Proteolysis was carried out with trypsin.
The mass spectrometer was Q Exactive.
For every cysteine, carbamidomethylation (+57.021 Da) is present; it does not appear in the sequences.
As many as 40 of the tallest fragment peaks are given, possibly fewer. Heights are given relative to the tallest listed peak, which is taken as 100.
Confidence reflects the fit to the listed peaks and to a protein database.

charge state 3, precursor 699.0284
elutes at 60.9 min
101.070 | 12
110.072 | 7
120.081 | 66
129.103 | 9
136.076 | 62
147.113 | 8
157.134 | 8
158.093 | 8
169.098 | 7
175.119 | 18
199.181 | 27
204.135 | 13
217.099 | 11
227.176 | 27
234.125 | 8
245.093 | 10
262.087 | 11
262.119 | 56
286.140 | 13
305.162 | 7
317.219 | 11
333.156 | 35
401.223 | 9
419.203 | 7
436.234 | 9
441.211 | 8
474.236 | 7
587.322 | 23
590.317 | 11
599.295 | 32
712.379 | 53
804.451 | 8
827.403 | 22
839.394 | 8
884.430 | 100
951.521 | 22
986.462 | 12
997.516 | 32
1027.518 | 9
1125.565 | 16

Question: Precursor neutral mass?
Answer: 2094.063 Da. Working: subtract the proton mass 1.00728 from the m/z, then multiply by 3.

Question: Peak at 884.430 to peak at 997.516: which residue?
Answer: They sit 113.086 apart, and that matches leucine or isoleucine (L/I) (residue mass 113.084).

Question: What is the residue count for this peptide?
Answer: Residues: 19.

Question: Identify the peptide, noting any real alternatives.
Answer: ILVNM[Oxidation]PASQGAIGDIYNFR
Assignment confidence: firm
Could also be: nothing close

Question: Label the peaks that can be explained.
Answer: y1 175.12; y3 436.23; y4 599.30; y5 712.38; y6 827.40; y7 884.43; y8 997.52; y10 1125.57; b2 227.18; b5 587.32; b10 1027.52; y1-NH3 158.09; y2-NH3 305.16; y3-NH3 419.20; a2 199.18; int PA 169.10; int NM[Oxidation] 262.09; int IGD 286.14; int PASQG 441.21; int LVNM[Oxidation] 474.24; imm(Q) 101.07; imm(F) 120.08; imm(Y) 136.08
Probably mixed in: FNAIFTLSEQVK (2+, m/z 698.88): y1 147.11; b2 262.12; b3 333.16; y5 590.32; y7 804.45; y8 951.52